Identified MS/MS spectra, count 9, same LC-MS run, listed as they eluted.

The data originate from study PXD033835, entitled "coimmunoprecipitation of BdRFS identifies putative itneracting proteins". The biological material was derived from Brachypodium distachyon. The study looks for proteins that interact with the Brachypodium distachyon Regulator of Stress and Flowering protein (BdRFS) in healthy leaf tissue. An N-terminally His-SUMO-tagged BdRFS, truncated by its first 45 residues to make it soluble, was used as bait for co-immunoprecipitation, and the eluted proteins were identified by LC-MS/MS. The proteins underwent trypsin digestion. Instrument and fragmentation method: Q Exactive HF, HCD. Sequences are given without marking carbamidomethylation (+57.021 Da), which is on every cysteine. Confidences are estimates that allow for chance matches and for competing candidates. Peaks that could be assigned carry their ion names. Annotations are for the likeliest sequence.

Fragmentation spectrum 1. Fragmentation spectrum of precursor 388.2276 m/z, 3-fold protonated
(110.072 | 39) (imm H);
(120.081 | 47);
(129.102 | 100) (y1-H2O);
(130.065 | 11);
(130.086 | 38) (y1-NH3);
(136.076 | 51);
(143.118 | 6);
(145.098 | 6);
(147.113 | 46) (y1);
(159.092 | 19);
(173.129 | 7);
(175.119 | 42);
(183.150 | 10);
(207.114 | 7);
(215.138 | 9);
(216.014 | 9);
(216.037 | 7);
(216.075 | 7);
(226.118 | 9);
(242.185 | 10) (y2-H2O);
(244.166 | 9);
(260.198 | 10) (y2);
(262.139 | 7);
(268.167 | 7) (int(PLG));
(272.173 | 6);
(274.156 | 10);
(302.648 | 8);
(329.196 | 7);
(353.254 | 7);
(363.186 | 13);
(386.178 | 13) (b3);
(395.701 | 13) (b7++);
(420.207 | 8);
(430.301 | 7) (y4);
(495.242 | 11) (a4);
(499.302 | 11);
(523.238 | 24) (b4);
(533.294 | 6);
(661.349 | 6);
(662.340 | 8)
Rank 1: RDNHPLGILK (confidence 99%)

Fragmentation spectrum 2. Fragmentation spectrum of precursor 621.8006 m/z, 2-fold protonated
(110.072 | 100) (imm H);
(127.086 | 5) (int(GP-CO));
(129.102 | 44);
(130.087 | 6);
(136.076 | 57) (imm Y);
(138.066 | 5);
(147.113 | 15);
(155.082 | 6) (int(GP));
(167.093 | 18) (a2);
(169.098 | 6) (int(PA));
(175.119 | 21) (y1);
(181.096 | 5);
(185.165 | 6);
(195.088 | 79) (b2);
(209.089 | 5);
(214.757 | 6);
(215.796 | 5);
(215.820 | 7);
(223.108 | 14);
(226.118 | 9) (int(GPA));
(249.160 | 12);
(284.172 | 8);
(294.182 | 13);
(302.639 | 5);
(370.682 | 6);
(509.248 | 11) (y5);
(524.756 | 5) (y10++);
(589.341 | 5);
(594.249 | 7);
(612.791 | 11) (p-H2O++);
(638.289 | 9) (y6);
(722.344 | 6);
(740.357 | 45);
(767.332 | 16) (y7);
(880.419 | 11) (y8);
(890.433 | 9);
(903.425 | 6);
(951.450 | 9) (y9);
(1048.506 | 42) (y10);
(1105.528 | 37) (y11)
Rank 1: HGPALEEYGGGR (confidence 99%)

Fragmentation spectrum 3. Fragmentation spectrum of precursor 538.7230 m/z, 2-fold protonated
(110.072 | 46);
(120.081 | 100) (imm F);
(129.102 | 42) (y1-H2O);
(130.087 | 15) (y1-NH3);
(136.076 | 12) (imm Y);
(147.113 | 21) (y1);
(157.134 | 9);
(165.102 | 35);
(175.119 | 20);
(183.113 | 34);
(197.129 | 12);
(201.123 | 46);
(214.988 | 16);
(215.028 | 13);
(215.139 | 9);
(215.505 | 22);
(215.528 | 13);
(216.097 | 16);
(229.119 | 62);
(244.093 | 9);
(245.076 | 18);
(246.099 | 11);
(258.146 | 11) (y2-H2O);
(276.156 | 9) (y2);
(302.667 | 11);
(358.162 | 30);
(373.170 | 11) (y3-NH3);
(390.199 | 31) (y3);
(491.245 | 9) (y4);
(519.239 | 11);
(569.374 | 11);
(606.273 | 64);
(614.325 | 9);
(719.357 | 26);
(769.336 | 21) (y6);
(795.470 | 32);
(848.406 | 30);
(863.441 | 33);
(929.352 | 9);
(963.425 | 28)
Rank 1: FCDYTNEK (confidence 99%)

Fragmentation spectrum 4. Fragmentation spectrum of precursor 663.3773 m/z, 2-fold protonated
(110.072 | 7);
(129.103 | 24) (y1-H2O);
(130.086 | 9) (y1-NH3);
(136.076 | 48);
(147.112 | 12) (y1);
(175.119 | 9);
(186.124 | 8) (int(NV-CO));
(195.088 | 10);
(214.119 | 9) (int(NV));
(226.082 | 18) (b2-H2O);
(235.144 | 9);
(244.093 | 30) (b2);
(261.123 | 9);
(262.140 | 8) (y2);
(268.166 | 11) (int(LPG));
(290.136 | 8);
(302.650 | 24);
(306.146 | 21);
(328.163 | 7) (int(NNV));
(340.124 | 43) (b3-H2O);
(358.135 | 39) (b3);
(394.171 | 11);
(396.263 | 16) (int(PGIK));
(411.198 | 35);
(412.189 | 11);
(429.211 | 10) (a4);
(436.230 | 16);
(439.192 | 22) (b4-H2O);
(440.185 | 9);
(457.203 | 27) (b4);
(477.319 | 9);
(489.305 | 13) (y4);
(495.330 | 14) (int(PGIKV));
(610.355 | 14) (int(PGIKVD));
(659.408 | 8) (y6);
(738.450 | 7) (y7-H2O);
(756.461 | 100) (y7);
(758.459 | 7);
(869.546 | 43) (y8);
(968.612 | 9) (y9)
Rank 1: ENNVLPGIKVDK (confidence 99%)

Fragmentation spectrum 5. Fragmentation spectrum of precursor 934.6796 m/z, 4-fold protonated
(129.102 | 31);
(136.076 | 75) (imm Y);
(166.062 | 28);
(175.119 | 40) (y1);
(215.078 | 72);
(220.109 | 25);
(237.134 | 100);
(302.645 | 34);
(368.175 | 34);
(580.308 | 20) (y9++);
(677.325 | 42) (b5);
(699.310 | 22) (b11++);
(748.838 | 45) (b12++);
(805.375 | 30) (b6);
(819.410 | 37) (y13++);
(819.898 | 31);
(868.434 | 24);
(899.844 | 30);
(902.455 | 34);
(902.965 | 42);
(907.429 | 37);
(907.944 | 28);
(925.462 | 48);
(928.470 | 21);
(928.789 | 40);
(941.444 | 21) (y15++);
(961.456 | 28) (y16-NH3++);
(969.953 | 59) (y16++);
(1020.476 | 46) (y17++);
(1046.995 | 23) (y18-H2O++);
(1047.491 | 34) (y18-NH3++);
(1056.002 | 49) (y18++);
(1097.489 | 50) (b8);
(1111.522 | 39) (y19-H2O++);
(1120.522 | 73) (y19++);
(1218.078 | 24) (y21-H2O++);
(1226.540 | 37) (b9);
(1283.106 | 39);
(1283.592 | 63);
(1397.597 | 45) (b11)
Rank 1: YRELDQEYEGNVEATGEDYSVEPSDERRPFR (confidence 90%)

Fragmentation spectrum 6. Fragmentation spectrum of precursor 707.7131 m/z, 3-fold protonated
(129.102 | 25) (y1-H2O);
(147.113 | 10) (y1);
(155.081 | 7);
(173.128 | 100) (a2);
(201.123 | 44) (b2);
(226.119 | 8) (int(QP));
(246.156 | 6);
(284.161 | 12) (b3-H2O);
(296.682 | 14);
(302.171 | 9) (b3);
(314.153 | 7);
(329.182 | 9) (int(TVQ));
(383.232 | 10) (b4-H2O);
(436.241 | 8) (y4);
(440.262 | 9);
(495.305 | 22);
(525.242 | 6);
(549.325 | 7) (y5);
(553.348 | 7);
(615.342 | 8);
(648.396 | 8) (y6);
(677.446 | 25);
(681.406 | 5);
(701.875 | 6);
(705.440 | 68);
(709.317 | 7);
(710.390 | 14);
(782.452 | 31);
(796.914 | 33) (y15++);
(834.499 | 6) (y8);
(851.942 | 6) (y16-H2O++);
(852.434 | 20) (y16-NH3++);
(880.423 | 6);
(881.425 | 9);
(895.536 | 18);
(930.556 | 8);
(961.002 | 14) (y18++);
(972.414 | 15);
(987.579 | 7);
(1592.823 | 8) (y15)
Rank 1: TVTVQPASDKEMSVVLSTTK (confidence 90%)

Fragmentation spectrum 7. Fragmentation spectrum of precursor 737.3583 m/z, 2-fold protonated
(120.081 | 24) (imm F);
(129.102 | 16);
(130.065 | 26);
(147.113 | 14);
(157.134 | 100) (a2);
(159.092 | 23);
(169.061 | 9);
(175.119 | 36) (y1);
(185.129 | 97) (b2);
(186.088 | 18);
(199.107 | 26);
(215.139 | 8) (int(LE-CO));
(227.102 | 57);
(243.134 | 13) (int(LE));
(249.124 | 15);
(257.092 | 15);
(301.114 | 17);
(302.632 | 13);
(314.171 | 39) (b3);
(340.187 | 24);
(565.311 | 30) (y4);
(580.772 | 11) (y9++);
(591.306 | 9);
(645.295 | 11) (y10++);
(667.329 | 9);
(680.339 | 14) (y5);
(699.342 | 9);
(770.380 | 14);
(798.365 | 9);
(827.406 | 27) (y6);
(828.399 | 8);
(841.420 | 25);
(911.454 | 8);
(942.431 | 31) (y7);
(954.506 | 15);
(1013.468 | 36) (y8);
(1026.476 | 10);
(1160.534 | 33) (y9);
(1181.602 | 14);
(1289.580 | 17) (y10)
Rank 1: ALEFADFDKFDR (confidence 99%)

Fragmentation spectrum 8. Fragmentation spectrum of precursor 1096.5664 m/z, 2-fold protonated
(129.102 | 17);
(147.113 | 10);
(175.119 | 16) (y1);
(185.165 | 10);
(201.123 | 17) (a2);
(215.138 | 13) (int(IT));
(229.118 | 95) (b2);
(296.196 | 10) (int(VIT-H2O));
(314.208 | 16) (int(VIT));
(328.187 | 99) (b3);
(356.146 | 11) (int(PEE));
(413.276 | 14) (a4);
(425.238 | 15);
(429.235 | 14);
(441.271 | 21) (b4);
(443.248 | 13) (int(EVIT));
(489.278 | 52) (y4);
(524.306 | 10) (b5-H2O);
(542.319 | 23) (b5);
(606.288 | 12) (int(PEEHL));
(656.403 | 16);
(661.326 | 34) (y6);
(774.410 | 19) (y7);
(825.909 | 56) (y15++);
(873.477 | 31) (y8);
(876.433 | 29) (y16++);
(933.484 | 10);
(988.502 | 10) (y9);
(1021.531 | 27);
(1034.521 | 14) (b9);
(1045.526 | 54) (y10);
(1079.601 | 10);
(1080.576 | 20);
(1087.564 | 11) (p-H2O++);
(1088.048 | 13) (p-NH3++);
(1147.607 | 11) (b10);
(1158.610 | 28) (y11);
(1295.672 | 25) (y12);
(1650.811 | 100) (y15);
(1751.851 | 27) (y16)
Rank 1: VEVITPEEHLGDVIGDLNSR (confidence 99%)

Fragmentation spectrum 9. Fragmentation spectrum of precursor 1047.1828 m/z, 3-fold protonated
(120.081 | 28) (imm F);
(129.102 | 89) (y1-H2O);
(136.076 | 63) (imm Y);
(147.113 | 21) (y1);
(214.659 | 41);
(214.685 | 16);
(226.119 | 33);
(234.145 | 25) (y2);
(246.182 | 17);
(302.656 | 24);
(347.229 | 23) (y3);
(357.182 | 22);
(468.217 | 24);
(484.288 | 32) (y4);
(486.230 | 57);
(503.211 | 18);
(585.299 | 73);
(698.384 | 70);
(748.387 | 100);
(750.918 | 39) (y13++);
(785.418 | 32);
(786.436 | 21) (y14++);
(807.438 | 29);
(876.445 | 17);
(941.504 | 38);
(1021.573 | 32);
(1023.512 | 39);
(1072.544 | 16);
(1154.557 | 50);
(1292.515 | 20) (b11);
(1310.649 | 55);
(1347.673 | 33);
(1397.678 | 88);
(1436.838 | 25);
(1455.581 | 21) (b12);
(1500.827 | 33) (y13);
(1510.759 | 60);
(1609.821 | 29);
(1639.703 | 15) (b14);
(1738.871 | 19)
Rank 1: KYDFDNTM[Oxidation]GGFYIAPAFM[Oxidation]DKLVVHLSK (confidence 90%)
Another precursor seems to contribute: GGNKEVLSGVMFQPFEEVK [z=2] - y2 = 246.18 | b5 = 486.23 | b6 = 585.30 | b7 = 698.38 | y6 = 748.39 | b8 = 785.42 | y7 = 876.45 | b10 = 941.50 | y8 = 1023.51 | b11 = 1072.54 | y9 = 1154.56 | y11 = 1310.65 | b13 = 1347.67 | y12 = 1397.68 | y13 = 1510.76 | y14 = 1609.82 | y15 = 1738.87